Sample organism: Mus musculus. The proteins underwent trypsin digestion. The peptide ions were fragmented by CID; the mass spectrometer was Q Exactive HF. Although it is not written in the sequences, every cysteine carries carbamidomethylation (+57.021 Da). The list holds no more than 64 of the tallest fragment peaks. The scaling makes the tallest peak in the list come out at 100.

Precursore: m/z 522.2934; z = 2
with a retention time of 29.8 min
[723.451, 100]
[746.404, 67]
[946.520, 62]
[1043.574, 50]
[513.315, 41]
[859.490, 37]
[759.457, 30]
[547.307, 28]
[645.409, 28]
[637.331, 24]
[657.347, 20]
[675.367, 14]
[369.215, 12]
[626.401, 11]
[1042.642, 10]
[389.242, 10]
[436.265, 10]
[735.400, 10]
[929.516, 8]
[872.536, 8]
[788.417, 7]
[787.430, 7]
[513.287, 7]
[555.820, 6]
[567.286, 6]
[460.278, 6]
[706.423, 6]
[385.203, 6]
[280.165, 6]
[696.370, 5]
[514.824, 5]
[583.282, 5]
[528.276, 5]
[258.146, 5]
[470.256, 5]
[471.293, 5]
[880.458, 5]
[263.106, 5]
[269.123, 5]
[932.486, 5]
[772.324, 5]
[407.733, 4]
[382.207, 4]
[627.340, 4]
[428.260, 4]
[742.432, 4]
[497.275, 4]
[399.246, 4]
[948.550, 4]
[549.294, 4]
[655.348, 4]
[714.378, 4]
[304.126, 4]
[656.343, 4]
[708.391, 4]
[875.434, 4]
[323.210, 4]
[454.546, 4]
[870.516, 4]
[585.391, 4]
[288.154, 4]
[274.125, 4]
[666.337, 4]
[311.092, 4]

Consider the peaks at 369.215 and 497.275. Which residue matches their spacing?
With a residue mass of 128.059, glutamine (Q) matches the gap of 128.060.

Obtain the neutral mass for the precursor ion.
1042.572 Da, the result of (m/z minus 1.00728) times 2.

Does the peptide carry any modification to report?
Modifications to report: none.

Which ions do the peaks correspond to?
y7 = 746.40, y9 = 946.52, p = 1043.57, y8 = 859.49, y5 = 547.31, b7-H2O = 637.33, y6-H2O = 657.35, y6 = 675.37, b4 = 369.22, y3 = 389.24, p-H2O^2 = 513.29, b6-NH3 = 567.29, y4 = 460.28, b3-H2O = 280.17, y2-H2O = 258.15, b9-NH3 = 880.46, b5 = 497.28, b7 = 655.35

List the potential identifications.
  PSLAQSALEK (confident, 99%)